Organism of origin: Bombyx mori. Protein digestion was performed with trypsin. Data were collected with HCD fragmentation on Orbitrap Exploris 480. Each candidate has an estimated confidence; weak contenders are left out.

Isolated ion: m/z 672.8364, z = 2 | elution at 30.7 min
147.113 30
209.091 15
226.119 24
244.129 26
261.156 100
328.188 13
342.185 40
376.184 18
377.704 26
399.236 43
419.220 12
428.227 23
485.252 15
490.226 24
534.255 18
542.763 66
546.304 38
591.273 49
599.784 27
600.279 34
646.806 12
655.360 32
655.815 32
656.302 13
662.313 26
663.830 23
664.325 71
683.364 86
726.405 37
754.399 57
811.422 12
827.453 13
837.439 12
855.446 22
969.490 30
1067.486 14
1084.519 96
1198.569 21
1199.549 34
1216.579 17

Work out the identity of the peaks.
| m/z | ion |
|---|---|
| 147.113 | y1 |
| 261.156 | y2 |
| 376.184 | y3 |
| 490.226 | y4 |
| 591.273 | y5 |
| 662.313 | y6 |
| 399.236 | b3 |
| 546.304 | b4 |
| 683.364 | b5 |
| 342.185 | b5^2 |
| 754.399 | b6 |
| 377.704 | b6^2 |
| 855.446 | b7 |
| 428.227 | b7^2 |
| 969.490 | b8 |
| 485.252 | b8^2 |
| 1084.519 | b9 |
| 542.763 | b9^2 |
| 1198.569 | b10 |
| 599.784 | b10^2 |
| 244.129 | y2-17 |
| 837.439 | b7-18 |
| 419.220 | b7-18^2 |
| 1067.486 | b9-17 |
| 534.255 | b9-17^2 |
| 726.405 | a6 |
| 827.453 | a7 |
| 663.830 | precursor-18^2 |
| 664.325 | precursor-17^2 |

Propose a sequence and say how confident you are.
{"RLEFHATNDNK": "99%"}

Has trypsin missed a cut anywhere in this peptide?
Yes; the enzyme missed 1, after R1.

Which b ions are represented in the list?
b3, b4, b5, b6, b7, b8, b9 and b10.